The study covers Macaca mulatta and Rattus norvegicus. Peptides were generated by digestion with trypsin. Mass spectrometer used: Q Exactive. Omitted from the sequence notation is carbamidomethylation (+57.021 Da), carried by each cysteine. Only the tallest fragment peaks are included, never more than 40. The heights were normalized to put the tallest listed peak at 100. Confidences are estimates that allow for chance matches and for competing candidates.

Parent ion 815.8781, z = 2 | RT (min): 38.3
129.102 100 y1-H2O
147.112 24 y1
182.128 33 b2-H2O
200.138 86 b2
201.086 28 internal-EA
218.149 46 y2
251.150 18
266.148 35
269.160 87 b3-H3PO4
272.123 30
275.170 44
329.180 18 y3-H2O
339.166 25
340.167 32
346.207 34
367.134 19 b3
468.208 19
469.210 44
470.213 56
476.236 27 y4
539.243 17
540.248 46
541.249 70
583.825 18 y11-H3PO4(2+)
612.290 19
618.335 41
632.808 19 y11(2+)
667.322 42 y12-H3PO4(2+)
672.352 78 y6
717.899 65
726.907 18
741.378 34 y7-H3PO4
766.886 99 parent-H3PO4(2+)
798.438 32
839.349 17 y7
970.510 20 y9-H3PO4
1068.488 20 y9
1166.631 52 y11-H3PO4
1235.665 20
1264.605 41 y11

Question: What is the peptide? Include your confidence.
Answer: AKS[Phospho]PVTKS[Phospho]PVEEAK
Match probability: 99%

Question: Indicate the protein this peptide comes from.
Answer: Neurofilament medium polypeptide (NEFM, F6XT64, Macaca mulatta), residues 681 to 694; number of other genes with the same peptide: 1.

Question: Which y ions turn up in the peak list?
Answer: y1, y2, y4, y6, y7, y9 and y11.

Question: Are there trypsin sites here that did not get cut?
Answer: 2; cleavage was missed after K2 and K7.

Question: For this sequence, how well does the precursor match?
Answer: The m/z should be 815.8781 in theory, so the error is 0.0 ppm.